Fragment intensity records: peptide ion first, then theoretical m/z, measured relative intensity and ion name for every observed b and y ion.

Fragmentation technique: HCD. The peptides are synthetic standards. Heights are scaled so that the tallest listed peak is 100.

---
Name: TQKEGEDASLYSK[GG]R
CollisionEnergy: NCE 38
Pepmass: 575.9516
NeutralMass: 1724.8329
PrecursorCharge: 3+
m_z: [175.12, 230.11, 244.13, 334.18, 394.67, 417.26, 430.19, 473.71, 504.29, 544.27, 655.30, 667.35, 673.32, 748.87, 780.44, 788.34, 859.38, 867.47, 938.51, 946.41, 1053.53, 1368.64]
height: [13, 11, 1, 3, 5, 8, 2, 1, 52, 2, 1, 100, 4, 2, 26, 6, 3, 19, 4, 5, 2, 1]
ann: ["y1", "b2", "b4^2+", "y4^2+", "b7^2+", "y2", "b8^2+", "b9^2+", "y3", "b5", "b12^2+", "y4", "b6", "y12^2+", "y5", "b7", "b8", "y6", "y7", "b9", "y8", "y11"]

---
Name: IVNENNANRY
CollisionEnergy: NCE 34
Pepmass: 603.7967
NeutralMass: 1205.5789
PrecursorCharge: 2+
m_z: [182.08, 213.16, 327.20, 338.18, 452.23, 456.25, 497.72, 523.26, 570.29, 637.31, 751.35, 880.39, 994.43, 1093.50]
height: [2, 34, 10, 6, 13, 2, 2, 14, 2, 17, 37, 24, 100, 16]
ann: ["y1", "b2", "b3", "y2", "y3", "b4", "y8^2+", "y4", "b5", "y5", "y6", "y7", "y8", "y9"]

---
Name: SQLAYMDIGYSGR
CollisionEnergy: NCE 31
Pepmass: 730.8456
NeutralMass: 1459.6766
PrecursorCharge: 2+
m_z: [175.12, 216.10, 232.14, 319.17, 329.18, 400.22, 482.24, 539.26, 563.28, 652.34, 767.37, 898.41, 1061.47, 1132.51, 1245.59]
height: [6, 100, 3, 8, 43, 15, 5, 26, 3, 33, 27, 41, 57, 48, 30]
ann: ["y1", "b2", "y2", "y3", "b3", "b4", "y4", "y5", "b5", "y6", "y7", "y8", "y9", "y10", "y11"]

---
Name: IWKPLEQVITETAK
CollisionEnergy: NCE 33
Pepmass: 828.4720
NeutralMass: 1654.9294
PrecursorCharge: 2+
m_z: [147.11, 218.15, 300.17, 319.20, 428.27, 448.24, 525.32, 549.29, 614.84, 662.37, 678.89, 761.44, 767.45, 771.93, 889.50, 1018.54, 1131.63, 1228.68, 1356.77]
height: [7, 5, 41, 7, 2, 3, 2, 15, 13, 13, 45, 6, 1, 3, 6, 11, 7, 100, 10]
ann: ["y1", "y2", "b2", "y3", "b3", "y4", "b4", "y5", "y11^2+", "y6", "y12^2+", "y7", "b6", "y13^2+", "y8", "y9", "y10", "y11", "y12"]

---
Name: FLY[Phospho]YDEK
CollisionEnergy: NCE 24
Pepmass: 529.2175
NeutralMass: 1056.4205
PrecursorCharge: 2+
m_z: [147.11, 261.16, 276.16, 391.18, 455.68, 504.19, 554.25, 667.25, 782.28, 797.28, 910.36]
height: [6, 22, 27, 3, 11, 14, 11, 2, 21, 100, 27]
ann: ["y1", "b2", "y2", "y3", "y6^2+", "b3", "y4", "b4", "b5", "y5", "y6"]

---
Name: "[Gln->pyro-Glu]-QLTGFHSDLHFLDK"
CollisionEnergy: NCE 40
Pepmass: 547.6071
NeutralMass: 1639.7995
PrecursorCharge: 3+
m_z: [147.11, 225.12, 262.14, 326.17, 330.18, 375.22, 383.19, 386.72, 435.19, 487.75, 522.29, 556.28, 560.26, 629.81, 633.80, 658.33, 659.35, 667.32, 708.85, 754.35, 772.44, 869.38, 887.46, 974.49, 982.46, 1111.55, 1119.52]
height: [59, 26, 100, 25, 35, 44, 20, 14, 6, 7, 63, 32, 10, 3, 1, 8, 23, 16, 5, 7, 9, 45, 6, 22, 22, 4, 2]
ann: ["y1", "b2", "y2", "b3", "y5^2+", "y3", "b4", "y6^2+", "b8^2+", "y8^2+", "y4", "y9^2+", "b10^2+", "y10^2+", "b11^2+", "y11^2+", "y5", "b6", "y12^2+", "b7", "y6", "b8", "y7", "y8", "b9", "y9", "b10"]

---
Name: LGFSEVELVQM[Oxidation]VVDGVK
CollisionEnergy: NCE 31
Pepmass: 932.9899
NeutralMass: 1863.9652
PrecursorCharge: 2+
m_z: [147.11, 171.11, 246.18, 303.20, 318.18, 405.21, 418.23, 446.23, 495.77, 517.30, 534.26, 552.31, 616.37, 633.32, 762.37, 763.40, 875.45, 876.45, 891.46, 974.52, 990.53, 1102.58, 1103.61, 1232.66, 1249.61, 1331.72, 1348.68, 1447.75, 1460.77, 1547.80, 1751.89]
height: [28, 18, 5, 55, 24, 16, 59, 3, 1, 46, 29, 2, 30, 18, 31, 41, 24, 8, 81, 10, 91, 4, 64, 100, 4, 49, 2, 1, 13, 14, 2]
ann: ["y1", "b2", "y2", "y3", "b3", "b4", "y4", "y8^2+", "y9^2+", "y5", "b5", "y10^2+", "y6", "b6", "b7", "y7", "b8", "y16^2+", "y8", "b9", "y9", "b10", "y10", "y11", "b11", "y12", "b12", "b13", "y13", "y14", "y16"]

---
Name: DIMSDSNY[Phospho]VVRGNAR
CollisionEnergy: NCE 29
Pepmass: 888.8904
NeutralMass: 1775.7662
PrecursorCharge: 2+
m_z: [175.12, 229.12, 246.16, 360.16, 360.20, 386.23, 417.22, 447.19, 507.75, 562.22, 564.77, 573.32, 608.29, 649.25, 665.80, 672.39, 709.31, 763.29, 766.32, 771.46, 774.83, 831.38, 1006.32, 1014.49, 1105.39, 1128.53, 1215.56, 1330.59, 1360.56, 1417.58, 1531.62, 1548.66, 1602.66]
height: [14, 20, 6, 7, 3, 1, 22, 2, 4, 2, 5, 6, 100, 2, 12, 6, 27, 1, 8, 6, 39, 80, 4, 4, 1, 2, 5, 3, 5, 8, 4, 2, 3]
ann: ["y1", "b2", "y2", "b3", "y3", "y7^2+", "y4", "b4", "y8^2+", "b5", "y9^2+", "y5", "y10^2+", "b6", "y11^2+", "y6", "y12^2+", "b7", "b13^2+", "y7", "y13^2+", "y14^2+", "b8", "y8", "b9", "y9", "y10", "y11", "b11", "b12", "b13", "y13", "b14"]

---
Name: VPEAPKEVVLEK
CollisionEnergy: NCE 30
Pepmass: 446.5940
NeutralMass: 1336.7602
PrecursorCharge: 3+
m_z: [147.11, 197.13, 276.16, 376.20, 389.24, 422.76, 425.74, 471.29, 488.31, 506.81, 571.33, 587.38, 619.85, 716.42, 751.40, 844.51, 850.47, 941.57, 1012.60, 1141.65]
height: [18, 4, 13, 7, 18, 3, 5, 23, 18, 25, 18, 14, 100, 14, 5, 4, 8, 24, 12, 5]
ann: ["y1", "b2", "y2", "b7^2+", "y3", "y7^2+", "b8^2+", "y8^2+", "y4", "y9^2+", "y10^2+", "y5", "y11^2+", "y6", "b7", "y7", "b8", "y8", "y9", "y10"]

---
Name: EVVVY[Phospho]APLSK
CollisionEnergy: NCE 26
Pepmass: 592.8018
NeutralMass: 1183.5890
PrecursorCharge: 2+
m_z: [147.11, 229.12, 234.14, 328.19, 429.21, 444.28, 478.75, 515.32, 758.35, 857.42, 956.49, 1038.49]
height: [18, 40, 3, 15, 55, 15, 74, 15, 100, 77, 58, 4]
ann: ["y1", "b2", "y2", "b3", "y7^2+", "y4", "y8^2+", "y5", "y6", "y7", "y8", "b9"]

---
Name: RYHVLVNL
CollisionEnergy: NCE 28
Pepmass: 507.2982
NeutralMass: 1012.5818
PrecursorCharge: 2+
m_z: [132.10, 246.14, 278.65, 320.17, 335.20, 345.21, 384.73, 441.75, 457.23, 458.30, 556.30, 669.38, 768.45, 882.49]
height: [14, 57, 40, 3, 100, 11, 51, 72, 34, 2, 70, 90, 97, 18]
ann: ["y1", "y2", "b4^2+", "b2", "b5^2+", "y3", "b6^2+", "b7^2+", "b3", "y4", "b4", "b5", "b6", "b7"]